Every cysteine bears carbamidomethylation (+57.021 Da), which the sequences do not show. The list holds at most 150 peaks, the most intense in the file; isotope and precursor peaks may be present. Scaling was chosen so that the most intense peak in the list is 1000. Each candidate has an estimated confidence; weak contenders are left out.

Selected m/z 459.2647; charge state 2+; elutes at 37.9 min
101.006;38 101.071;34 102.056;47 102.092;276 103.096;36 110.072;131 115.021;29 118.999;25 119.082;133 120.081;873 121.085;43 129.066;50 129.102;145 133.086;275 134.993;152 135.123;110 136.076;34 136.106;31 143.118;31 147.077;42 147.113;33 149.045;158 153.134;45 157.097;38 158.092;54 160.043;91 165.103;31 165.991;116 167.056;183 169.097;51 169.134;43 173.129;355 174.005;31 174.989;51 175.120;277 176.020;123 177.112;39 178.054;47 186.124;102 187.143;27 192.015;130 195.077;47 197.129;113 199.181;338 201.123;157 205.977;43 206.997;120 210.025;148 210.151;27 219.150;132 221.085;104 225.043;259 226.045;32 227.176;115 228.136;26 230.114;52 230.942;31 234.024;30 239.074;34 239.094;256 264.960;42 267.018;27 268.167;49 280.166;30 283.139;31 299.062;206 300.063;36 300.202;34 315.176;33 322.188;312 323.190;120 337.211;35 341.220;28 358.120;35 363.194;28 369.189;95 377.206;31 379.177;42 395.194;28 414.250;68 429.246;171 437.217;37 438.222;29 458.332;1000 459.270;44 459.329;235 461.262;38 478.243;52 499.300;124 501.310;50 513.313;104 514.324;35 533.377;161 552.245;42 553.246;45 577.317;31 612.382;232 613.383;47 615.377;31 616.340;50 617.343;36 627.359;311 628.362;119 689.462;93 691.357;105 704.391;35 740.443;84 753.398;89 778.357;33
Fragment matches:
y1+ +R: 175.120
y3+ +GM[Oxidation]: 379.177
y4+ +V: 478.243
y5+ +V: 577.317
y6+ +N: 691.357
b2+ +IL: 227.176
b3+ +N: 341.220
y1-NH3+: 158.092
y3-CH4SO+: 315.176
y4-CH4SO+: 414.250
y5-CH4SO+: 513.313
y6-CH4SO+: 627.359
y7-CH4SO+: 740.443
a2+: 199.181
precursor++: 459.270
y6-CH4SO+ iso1: 628.362
Assignment: ILNVVGM[Oxidation]R (highly likely, 90%)
Elemental formula: C39H72N12O11S | Monoisotopic mass: 916.5164 Da | Error: -1.7 ppm | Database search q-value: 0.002 | Protein match: Integrator complex subunit 10 (Ints10, Q8K2A7) | Precursor neutral mass: 916.515 Da | Residues the ladder does not order: G6-M7

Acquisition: The sample is from Mus musculus. The study asks whether TET1 has catalytic activity-independent functions at bivalent genes in mouse embryonic stem cells by mapping its protein interactome. FLAG-tagged TET1 immunoprecipitates were compared with empty-vector immunoprecipitates by SILAC, in two label-swapped biological replicates. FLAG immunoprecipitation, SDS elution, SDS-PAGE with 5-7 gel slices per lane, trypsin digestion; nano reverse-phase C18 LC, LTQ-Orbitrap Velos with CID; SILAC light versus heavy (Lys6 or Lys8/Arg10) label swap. Experimental condition: material: embryonic stem cells; silac mix: Tet1 FLAG IP (light) vs empty vector IP (heavy). The digestion used trypsin. The measurements used LTQ Orbitrap Velos as the mass spectrometer and HCD for fragmentation.